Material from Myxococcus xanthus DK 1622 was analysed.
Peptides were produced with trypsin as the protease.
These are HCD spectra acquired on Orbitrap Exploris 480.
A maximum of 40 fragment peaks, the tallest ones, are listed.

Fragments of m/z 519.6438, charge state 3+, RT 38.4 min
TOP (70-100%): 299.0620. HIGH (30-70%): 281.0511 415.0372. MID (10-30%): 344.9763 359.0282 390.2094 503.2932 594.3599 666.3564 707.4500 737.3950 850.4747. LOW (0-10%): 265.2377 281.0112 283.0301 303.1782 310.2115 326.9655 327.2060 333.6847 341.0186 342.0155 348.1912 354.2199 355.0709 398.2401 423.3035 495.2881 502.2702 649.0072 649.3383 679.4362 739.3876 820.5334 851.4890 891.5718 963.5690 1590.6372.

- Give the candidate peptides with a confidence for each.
  IVNAPVLLAYLSQR
Confidence: 99%

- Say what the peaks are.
  303.18 -> y2, 310.21 -> int. PVL, 327.21 -> b3, 333.68 -> y5++, 348.19 -> int. LAY, 390.21 -> y3, 398.24 -> b4, 495.29 -> b5, 503.29 -> y4, 594.36 -> b6, 649.34 -> y5-NH3, 666.36 -> y5, 707.45 -> b7, 737.40 -> y6, 820.53 -> b8, 850.47 -> y7, 891.57 -> b9, 963.57 -> y8

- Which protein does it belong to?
  Uncharacterized protein (MXAN_6254, Q1CYZ0), residues 235 to 248.

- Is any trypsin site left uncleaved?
  None present.